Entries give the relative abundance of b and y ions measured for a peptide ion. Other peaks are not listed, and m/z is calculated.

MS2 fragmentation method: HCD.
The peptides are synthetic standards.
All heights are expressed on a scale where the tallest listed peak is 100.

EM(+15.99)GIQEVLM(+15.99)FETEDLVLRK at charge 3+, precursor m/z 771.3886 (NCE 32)
147.113|9.78[y1]  277.085|26.10[b2]  303.214|17.40[y2]
314.729|4.35[y5^2+]  334.107|14.14[b3]  416.298|30.44[y3]
447.191|5.44[b4]  487.287|6.52[y8^2+]  515.366|26.10[y4]
551.809|6.52[y9^2+]  575.249|5.44[b5]  625.343|16.31[y10^2+]
628.450|45.65[y5]  698.861|31.52[y11^2+]  704.292|9.78[b6]
743.477|36.96[y6]  755.403|42.38[y12^2+]  803.360|17.40[b7]
804.937|25.00[y13^2+]  869.458|27.17[y14^2+]  872.520|41.31[y7]
916.444|11.96[b8]  933.487|36.96[y15^2+]  973.568|100.00[y8]
990.030|4.35[y16^2+]  1018.540|25.00[y17^2+]  1102.610|68.46[y9]
1249.679|89.11[y10]  1396.714|29.35[y11]  1509.798|13.05[y12]
1608.867|6.52[y13]  1737.909|4.35[y14]

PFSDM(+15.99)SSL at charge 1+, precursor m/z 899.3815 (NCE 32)
245.128|52.00[b2]  332.160|42.99[b3]  447.187|100.00[b4]
594.223|32.01[b5]  655.260|9.00[y6]  681.255|20.00[b6]
768.287|14.00[b7]

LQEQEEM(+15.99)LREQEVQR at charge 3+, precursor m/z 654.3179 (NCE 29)
175.119|2.00[y1]  242.150|25.00[b2]  371.193|4.00[b3]
402.246|2.00[y3]  472.749|4.00[y7^2+]  529.291|4.00[y8^2+]
602.809|7.00[y9^2+]  659.347|2.00[y5]  667.330|10.00[y10^2+]
731.851|18.01[y11^2+]  788.390|2.00[y6]  795.881|26.00[y12^2+]
860.402|100.00[y13^2+]  924.431|10.00[y14^2+]

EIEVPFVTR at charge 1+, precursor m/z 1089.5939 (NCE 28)
175.119|24.00[y1]  276.167|4.00[y2]  372.177|11.00[b3]
471.245|8.00[b4]  619.356|24.00[y5]  715.366|8.00[b6]
718.425|100.00[y6]  814.435|8.00[b7]  960.551|36.01[y8]

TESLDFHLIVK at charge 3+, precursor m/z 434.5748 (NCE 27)
147.113|39.40[y1]  231.098|57.57[b2]  246.181|27.27[y2]
305.208|10.10[y5^2+]  318.130|5.05[b3]  359.265|13.13[y3]
378.742|35.35[y6^2+]  436.255|36.35[y7^2+]  472.230|2.02[b8^2+]
472.349|21.22[y4]  492.797|24.24[y8^2+]  536.313|100.00[y9^2+]
546.241|2.02[b5]  600.835|11.11[y10^2+]  609.408|25.24[y5]
756.477|21.22[y6]  830.368|1.01[b7]  871.504|56.54[y7]
984.588|5.05[y8]  1056.536|2.02[b9]

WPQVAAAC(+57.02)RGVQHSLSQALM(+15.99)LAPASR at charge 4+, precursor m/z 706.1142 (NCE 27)
175.119|23.54[y1]  215.624|13.72[y4^2+]  284.139|7.84[b2]
381.202|13.72[y7^2+]  412.198|3.92[b3]  430.241|100.00[y4]
437.744|7.84[y8^2+]  501.278|62.74[y5]  516.921|5.88[b14^3+]
582.303|3.92[b5]  614.362|58.84[y6]  626.313|21.57[b17^3+]
649.992|52.93[b18^3+]  653.341|3.92[b6]  680.866|3.92[y13^2+]
687.686|25.49[b19^3+]  700.026|3.92[y19^3+]  731.362|13.72[b13^2+]
736.698|54.88[b20^3+]  749.396|7.84[y14^2+]  761.397|60.79[y7]
771.063|7.84[y22^3+]  798.072|7.84[b22^3+]  804.086|3.92[y23^3+]
813.425|5.88[y15^2+]  830.423|7.84[b23^3+]  831.420|11.77[b15^2+]
846.772|5.88[y24^3+]  874.482|19.60[y8]  874.936|11.77[b16^2+]
879.123|7.84[y25^3+]  938.965|13.72[b17^2+]  945.519|15.69[y9]
974.484|31.37[b18^2+]  1031.026|15.69[b19^2+]  1040.509|3.92[b9]
1097.531|3.92[b10]  1104.544|9.80[b20^2+]  1160.609|5.88[y11]

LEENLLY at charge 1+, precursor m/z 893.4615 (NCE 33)
182.081|3.00[y1]  243.134|89.01[b2]  295.165|11.00[y2]
372.177|43.99[b3]  486.219|100.00[b4]  599.304|98.00[b5]
712.388|12.00[b6]

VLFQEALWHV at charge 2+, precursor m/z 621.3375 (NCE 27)
213.160|66.02[b2]  255.145|35.01[y2]  360.228|8.00[b3]
441.224|31.01[y3]  515.261|31.01[y8^2+]  554.309|18.01[y4]
571.803|9.00[y9^2+]  625.346|34.01[y5]  754.388|64.01[y6]
882.447|37.01[y7]  1029.515|100.00[y8]  1142.599|8.00[y9]

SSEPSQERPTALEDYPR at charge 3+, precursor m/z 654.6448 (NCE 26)
175.071|5.00[b2]  304.114|4.00[b3]  435.235|4.00[y3]
550.262|3.00[y4]  609.317|6.00[y10^2+]  673.839|6.00[y11^2+]
679.305|4.00[y5]  737.868|4.00[y12^2+]  781.384|10.00[y13^2+]
792.389|2.00[y6]  829.910|100.00[y14^2+]  894.432|13.00[y15^2+]